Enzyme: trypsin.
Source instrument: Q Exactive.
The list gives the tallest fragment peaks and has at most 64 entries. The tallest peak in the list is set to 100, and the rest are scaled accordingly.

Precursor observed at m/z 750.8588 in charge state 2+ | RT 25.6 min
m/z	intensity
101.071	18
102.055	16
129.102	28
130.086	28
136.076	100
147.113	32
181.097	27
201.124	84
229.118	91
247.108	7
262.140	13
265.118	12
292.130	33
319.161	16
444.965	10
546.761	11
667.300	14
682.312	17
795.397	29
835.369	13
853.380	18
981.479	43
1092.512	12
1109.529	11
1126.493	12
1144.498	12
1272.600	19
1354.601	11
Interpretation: unidentified
Measured neutral mass: 1499.703 Da